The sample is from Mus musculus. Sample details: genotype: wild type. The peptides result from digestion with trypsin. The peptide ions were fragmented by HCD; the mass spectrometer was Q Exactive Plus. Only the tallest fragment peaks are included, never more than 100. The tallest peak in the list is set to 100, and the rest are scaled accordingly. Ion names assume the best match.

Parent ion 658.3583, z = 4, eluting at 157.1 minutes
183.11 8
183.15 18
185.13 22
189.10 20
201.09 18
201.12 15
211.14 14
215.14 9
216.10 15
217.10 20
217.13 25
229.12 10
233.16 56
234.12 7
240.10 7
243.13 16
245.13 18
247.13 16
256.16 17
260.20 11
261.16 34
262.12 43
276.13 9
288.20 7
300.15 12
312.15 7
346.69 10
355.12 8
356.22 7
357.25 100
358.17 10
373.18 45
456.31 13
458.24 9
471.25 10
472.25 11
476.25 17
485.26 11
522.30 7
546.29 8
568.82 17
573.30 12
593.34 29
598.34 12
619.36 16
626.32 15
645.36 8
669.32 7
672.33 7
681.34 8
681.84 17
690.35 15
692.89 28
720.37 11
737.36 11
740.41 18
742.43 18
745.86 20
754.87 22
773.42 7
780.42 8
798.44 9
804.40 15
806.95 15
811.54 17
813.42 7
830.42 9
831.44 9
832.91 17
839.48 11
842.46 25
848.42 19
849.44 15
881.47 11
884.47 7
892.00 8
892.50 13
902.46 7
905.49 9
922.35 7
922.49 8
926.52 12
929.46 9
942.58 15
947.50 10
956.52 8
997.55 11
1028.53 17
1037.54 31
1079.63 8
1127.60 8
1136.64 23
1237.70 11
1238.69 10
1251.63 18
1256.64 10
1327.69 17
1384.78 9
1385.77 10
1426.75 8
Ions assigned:
a2: 233.16
y2: 260.20
b2: 261.16
int VAE: 300.15
y3: 357.25
int QPF: 373.18
y4: 456.31
b4-H2O: 458.24
int PFQV: 472.25
b4: 476.25
b5: 573.30
y11++: 619.36
int PFQVAE: 672.33
y12++: 692.89
b6: 720.37
y13++: 742.43
y14++: 806.95
y7: 811.54
b7-H2O: 830.42
y15++: 842.46
b7: 848.42
y16++: 892.00
y16++ isotope: 892.50
y8: 942.58
b8: 947.50
y9: 1079.63
y11: 1237.70
y12: 1384.78
y12 isotope: 1385.77
Shortlist:
1) FLSQPFQVAEVFTGHMGK(+57.02)LVPLK: moderate, 70%
Neutral mass: 2629.404 Da